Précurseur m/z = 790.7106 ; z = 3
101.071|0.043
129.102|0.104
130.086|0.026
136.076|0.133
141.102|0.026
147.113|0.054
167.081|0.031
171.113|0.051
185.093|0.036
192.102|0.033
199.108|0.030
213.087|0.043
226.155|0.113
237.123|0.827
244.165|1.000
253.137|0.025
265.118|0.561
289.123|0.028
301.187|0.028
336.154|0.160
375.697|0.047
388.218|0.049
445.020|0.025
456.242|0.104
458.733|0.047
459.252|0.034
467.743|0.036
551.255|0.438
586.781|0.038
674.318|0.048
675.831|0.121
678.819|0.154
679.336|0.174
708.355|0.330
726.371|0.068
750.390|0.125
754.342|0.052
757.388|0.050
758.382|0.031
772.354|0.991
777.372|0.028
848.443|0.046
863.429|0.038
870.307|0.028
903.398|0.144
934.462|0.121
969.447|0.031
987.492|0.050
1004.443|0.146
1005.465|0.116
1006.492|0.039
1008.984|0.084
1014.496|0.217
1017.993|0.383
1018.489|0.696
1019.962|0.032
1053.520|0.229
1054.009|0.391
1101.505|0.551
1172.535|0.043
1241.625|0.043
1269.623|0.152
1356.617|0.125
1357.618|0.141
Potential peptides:
- TYAPARQPEPSAPTEGEEASGPK | near certain, 99%
PTMs: none | Elemental formula: C101H156N28O38 | Share of listed intensity explained: 68% | Bonds covered: 13 of 22 | Species: Homo sapiens | Precursor neutral mass: 2369.110 Da | Stretches of unproven order: T1-Y2, A5-E9, P10-S11, E15-E18
Ions assigned:
101.071|0.043 (imm. Q)
129.102|0.104 (y1-H2O)
130.086|0.026 (y1-NH3)
136.076|0.133 (imm. Y)
141.102|0.026 (?)
147.113|0.054 (y1)
167.081|0.031 (internal PS-H2O)
171.113|0.051 (internal PT-CO)
185.093|0.036 (internal PS)
192.102|0.033 (?)
199.108|0.030 (internal PT)
213.087|0.043 (?)
226.155|0.113 (y2-H2O)
237.123|0.827 (a2)
244.165|1.000 (y2)
253.137|0.025 (?)
265.118|0.561 (b2)
289.123|0.028 (?)
301.187|0.028 (y3)
336.154|0.160 (b3)
375.697|0.047 (?)
388.218|0.049 (y4)
445.020|0.025 (?)
456.242|0.104 (?)
458.733|0.047 (?)
459.252|0.034 (y5)
467.743|0.036 (?)
551.255|0.438 (y11²⁺)
586.781|0.038 (y12²⁺)
674.318|0.048 (?)
675.831|0.121 (?)
678.819|0.154 (y14²⁺)
679.336|0.174 (?)
708.355|0.330 (?)
726.371|0.068 (?)
750.390|0.125 (?)
754.342|0.052 (?)
757.388|0.050 (?)
758.382|0.031 (?)
772.354|0.991 (?)
777.372|0.028 (?)
848.443|0.046 (?)
863.429|0.038 (?)
870.307|0.028 (?)
903.398|0.144 (y9)
934.462|0.121 (?)
969.447|0.031 (y19²⁺)
987.492|0.050 (?)
1004.443|0.146 (y10)
1005.465|0.116 (?)
1006.492|0.039 (?)
1008.984|0.084 (y20-H2O²⁺)
1014.496|0.217 (b9)
1017.993|0.383 (y20²⁺)
1018.489|0.696 (y20²⁺ isotope)
1019.962|0.032 (?)
1053.520|0.229 (y21²⁺)
1054.009|0.391 (?)
1101.505|0.551 (y11)
1172.535|0.043 (y12)
1241.625|0.043 (a12)
1269.623|0.152 (b12)
1356.617|0.125 (y14)
1357.618|0.141 (y14 isotope)

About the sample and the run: Organism: Homo sapiens. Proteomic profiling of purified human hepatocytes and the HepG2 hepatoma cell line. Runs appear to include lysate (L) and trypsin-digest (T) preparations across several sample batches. Experimental condition: method: Q Exactive, LC-MS/MS. Peptide fragmentation: HCD.